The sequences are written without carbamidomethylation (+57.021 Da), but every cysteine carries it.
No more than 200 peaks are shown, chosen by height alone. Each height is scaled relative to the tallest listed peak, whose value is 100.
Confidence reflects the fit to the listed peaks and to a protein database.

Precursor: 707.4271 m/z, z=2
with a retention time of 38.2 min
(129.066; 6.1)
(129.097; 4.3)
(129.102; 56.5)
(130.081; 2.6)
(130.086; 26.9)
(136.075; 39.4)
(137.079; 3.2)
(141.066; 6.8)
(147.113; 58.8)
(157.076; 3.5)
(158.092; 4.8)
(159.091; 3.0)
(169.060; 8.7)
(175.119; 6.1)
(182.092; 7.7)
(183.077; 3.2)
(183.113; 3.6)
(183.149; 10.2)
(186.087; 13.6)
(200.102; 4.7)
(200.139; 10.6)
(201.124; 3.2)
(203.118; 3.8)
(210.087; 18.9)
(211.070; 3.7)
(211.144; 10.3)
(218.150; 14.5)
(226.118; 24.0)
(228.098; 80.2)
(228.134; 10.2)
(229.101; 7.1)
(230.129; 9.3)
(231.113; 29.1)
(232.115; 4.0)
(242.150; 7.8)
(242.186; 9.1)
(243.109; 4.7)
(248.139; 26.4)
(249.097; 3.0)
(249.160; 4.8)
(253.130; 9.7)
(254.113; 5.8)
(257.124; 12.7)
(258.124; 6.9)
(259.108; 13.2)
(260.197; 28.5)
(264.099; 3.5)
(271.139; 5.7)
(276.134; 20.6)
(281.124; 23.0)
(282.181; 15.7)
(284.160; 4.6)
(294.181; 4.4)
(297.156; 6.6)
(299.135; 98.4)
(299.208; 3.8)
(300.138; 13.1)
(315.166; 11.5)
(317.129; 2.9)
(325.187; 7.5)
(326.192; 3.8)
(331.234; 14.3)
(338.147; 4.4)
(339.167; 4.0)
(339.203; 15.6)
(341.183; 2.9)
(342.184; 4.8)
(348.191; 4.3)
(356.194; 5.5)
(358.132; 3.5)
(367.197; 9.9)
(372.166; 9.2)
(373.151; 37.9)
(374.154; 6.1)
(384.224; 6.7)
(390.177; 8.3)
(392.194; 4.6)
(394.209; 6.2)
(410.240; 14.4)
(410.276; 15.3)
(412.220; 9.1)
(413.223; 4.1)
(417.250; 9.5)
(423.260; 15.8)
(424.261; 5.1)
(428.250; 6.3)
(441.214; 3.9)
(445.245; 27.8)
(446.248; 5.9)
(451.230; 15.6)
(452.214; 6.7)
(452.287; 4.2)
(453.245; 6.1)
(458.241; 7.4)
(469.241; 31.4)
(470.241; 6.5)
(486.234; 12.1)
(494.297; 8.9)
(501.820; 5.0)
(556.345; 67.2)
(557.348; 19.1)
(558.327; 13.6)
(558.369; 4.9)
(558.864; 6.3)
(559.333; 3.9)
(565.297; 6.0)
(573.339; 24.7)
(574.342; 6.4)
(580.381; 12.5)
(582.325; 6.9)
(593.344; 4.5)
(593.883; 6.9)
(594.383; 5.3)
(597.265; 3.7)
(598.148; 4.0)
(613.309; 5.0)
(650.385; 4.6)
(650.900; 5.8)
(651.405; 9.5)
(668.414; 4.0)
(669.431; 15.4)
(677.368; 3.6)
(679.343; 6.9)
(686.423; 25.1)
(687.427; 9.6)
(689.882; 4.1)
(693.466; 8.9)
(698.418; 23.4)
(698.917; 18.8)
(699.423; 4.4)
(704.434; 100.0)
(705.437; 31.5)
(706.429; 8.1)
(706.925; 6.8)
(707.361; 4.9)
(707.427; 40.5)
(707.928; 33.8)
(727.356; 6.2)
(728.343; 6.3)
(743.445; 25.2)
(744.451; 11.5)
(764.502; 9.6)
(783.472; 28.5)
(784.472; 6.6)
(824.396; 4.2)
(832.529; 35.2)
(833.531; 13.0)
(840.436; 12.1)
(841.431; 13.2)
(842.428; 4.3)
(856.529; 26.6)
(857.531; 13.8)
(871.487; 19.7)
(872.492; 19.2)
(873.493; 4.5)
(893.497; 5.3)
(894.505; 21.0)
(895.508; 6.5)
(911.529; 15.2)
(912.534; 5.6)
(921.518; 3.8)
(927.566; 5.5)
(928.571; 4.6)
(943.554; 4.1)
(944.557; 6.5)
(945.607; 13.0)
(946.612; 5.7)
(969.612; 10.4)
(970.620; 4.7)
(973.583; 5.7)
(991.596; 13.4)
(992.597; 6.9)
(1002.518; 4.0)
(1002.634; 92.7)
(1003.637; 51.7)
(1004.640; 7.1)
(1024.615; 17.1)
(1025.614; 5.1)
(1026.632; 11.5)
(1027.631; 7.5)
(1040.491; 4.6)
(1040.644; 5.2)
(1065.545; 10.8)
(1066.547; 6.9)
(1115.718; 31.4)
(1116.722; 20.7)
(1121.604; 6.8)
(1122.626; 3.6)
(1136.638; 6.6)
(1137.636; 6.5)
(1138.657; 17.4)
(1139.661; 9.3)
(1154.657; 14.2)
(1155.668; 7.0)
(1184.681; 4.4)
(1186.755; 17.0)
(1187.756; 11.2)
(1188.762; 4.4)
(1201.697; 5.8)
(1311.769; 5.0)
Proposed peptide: [+42.0106]-ANALGLKPLAYIK
Confidence: uncertain
Measured neutral mass: 1412.840 Da
Annotated peaks: 147.113 [y1] | 260.197 [y2] | 423.260 [y3] | 494.297 [y4] | 704.434 [y6] | 832.529 [y7] | 945.607 [y8] | 1002.634 [y9] | 501.820 [y9++] | 1115.718 [y10] | 1186.755 [y11] | 593.883 [y11++] | 650.900 [y12++] | 228.098 [b2] | 299.135 [b3] | 412.220 [b4] | 469.241 [b5] | 582.325 [b6] | 991.596 [b10] | 1154.657 [b11] | 129.102 [y1-H2O] | 130.086 [y1-NH3] | 242.186 [y2-H2O] | 210.087 [b2-H2O] | 211.070 [b2-NH3] | 281.124 [b3-H2O] | 394.209 [b4-H2O] | 451.230 [b5-H2O] | 452.214 [b5-NH3] | 565.297 [b6-NH3] | 973.583 [b10-H2O] | 1136.638 [b11-H2O] | 200.102 [a2] | 271.139 [a3] | 384.224 [a4] | 698.418 [precursor-H2O++] | 707.427 [precursor++] | 158.092 [NA-CO internal] | 183.149 [PL-CO internal] | 186.087 [NA internal] | 211.144 [PL internal] | 242.150 [ALG internal] | 282.181 [PLA internal] | 299.208 [GLK internal] | 348.191 [LAY internal] | 356.194 [NALG internal] | 410.276 [KPLA internal] | 445.245 [PLAY internal] | 558.327 [PLAYI internal] | 136.075 [imm Y] | 137.079 [imm Y M+1] | 229.101 [b2 M+1] | 300.138 [b3 M+1] | 413.223 [b4 M+1] | 424.261 [y3 M+1] | 446.248 [PLAY internal M+1] | 470.241 [b5 M+1] | 559.333 [PLAYI internal M+1] | 594.383 [y11++ M+1] | 698.917 [precursor-H2O++ M+1] | 699.423 [precursor-H2O++ M+2] | 705.437 [y6 M+1] | 707.928 [precursor++ M+1] | 833.531 [y7 M+1] | 946.612 [y8 M+1] | 992.597 [b10 M+1] | 1003.637 [y9 M+1] | 1004.640 [y9 M+2] | 1116.722 [y10 M+1] | 1137.636 [b11-H2O M+1] | 1155.668 [b11 M+1] | 1187.756 [y11 M+1] | 1188.762 [y11 M+2]

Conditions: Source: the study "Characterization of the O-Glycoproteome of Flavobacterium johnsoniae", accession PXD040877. The sample was obtained from Flavobacterium johnsoniae UW101. Sample details: strain: UW101; extract: SDS-PAGE gel bands, trypsin digest. The peptides come from proteins digested with trypsin. Data acquired on Orbitrap Fusion Lumos.